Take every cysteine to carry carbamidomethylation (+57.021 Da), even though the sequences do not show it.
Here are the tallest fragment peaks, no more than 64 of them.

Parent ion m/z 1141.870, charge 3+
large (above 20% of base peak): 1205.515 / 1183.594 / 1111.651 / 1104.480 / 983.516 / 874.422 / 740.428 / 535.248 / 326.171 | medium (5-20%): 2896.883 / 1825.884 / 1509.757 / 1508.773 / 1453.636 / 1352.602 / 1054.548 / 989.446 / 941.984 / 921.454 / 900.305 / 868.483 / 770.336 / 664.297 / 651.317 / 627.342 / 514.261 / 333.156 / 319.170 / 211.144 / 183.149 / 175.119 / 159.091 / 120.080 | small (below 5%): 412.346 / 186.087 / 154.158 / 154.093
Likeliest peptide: DRIELLQDAEPLDFNAETFTDDPLESESGR via the M+1 peak (85%)
PTMs: none | Formula: C146H224N38O57 | Explained intensity: 84% | Protein: G-protein coupled receptor-associated protein LMBRD2 (LMBRD2, Q68DH5) | Organism: Homo sapiens | Observed mass: 3422.588 Da (M+1 peak)
Assignments:
mz,ion
1183.594,b10
874.422,y8
535.248,y5
1205.515,y11
740.428,b6
1104.480,y10
983.516,b8
326.171,int PLD
1453.636,y13
1054.548,b9
989.446,y9
319.170,y3
868.483,b7
1352.602,y12
627.342,b5
1508.773,b13
664.297,y6
175.119,y1
120.080,imm. F
183.149,int PL-CO
514.261,b4
333.156,int FNA
211.144,int PL
186.087,int NA

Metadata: The sample under study is from Homo sapiens. For digestion, trypsin was used. For these spectra the fragmentation method was HCD.